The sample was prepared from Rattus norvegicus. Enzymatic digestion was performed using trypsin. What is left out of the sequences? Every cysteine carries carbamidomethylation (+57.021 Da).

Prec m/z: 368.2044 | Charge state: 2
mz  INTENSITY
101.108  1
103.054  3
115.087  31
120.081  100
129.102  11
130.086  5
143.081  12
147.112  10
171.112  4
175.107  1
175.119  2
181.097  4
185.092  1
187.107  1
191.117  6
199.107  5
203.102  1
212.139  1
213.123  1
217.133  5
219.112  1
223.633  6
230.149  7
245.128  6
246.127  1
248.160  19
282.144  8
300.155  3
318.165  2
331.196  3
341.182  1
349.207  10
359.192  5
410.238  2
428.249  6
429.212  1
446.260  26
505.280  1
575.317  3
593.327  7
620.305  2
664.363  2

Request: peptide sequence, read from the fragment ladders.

Since the precursor at m/z 368.2044 has charge 2+, its neutral mass is 734.394 Da.

Here is the y series, read from the C-terminus and starting from water plus a proton (19.018):
y1 147.112: +128.094 = K
y2 248.160: +101.048 = T
y3 349.207: +101.047 = T
y4 446.260: +97.053 = P
y5 593.327: +147.067 = F
y6 664.363: +71.036 = A
Last y ion to whole peptide (MH+): 71.04 = A

The peptide AAFPTTK is the match, with a theoretical mass of 734.396 Da.

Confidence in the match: confident, 99%
What each peak is: 101.108 imm. K | 115.087 a2 | 120.081 imm. F | 129.102 y1-H2O | 130.086 y1-NH3 | 143.081 b2 | 147.112 y1 | 171.112 int. PT-CO | 175.107 int. TT-CO | 181.097 int. PT-H2O | 185.092 int. TT-H2O | 191.117 int. AF-CO | 199.107 int. PT | 203.102 int. TT | 217.133 int. FP-CO | 219.112 int. AF | 223.633 y4++ | 230.149 y2-H2O | 245.128 int. FP | 248.160 y2 | 282.144 int. PTT-H2O | 300.155 int. PTT | 331.196 y3-H2O | 349.207 y3 | 428.249 y4-H2O | 446.260 y4 | 575.317 y5-H2O | 593.327 y5 | 664.363 y6